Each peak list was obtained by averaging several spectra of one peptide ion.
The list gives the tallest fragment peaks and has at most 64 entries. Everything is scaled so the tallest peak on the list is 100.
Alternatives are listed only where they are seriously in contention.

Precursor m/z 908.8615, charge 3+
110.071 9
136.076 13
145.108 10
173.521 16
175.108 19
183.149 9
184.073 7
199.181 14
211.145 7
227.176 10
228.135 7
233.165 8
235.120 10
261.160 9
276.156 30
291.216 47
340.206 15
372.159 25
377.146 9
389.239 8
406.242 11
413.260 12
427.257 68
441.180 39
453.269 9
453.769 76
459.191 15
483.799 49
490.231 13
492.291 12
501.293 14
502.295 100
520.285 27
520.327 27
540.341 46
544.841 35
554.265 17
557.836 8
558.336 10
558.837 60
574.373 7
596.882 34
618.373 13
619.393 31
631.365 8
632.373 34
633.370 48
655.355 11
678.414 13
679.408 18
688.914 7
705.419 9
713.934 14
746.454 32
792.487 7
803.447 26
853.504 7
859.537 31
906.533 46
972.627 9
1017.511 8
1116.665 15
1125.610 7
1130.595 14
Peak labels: 291.22: y(1) +K[iTRAQ4plex]; 406.24: y(2) +D; 520.29: y(3) +N; 633.37: y(4) +L; 746.45: y(5) +I; 859.54: y(6) +L; 972.63: y(7) +I; 679.41: b(3) +[iTRAQ4plex]-FK[iTRAQ4plex]D; 340.21: b(3)²⁺; 792.49: b(4) +I; 906.53: b(5) +N; 453.77: b(5)²⁺; 502.30: b(6)²⁺ +P; 1116.67: b(7) +L; 558.84: b(7)²⁺; 632.37: b(8)²⁺ +F; 688.91: b(9)²⁺ +I; 803.45: b(11)²⁺ +ND; 183.15: int PL-CO; 199.18: int IL-CO; 211.15: int PL; 227.18: int IL; 228.14: int IN; 233.17: int LF-CO; 261.16: int LF; 377.15: int NDF; 490.23: int FIND; 145.11: cleaved tag
What it could be:
* [iTRAQ4plex]-FK[iTRAQ4plex]DINPLFINDFILILNDK[iTRAQ4plex], 99%
Modifications: an iTRAQ 4-plex tag on the N-terminus, an iTRAQ 4-plex tag on K2 and an iTRAQ 4-plex tag on K19; Calculated monoisotopic mass: 2723.5627 Da; Intensity explained: 51%; Cleavages seen: 15 of 18; Residues the ladder does not order: F1-D3, N10-D11

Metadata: The sample was taken from Plasmodium falciparum. Fragmentation | HCD.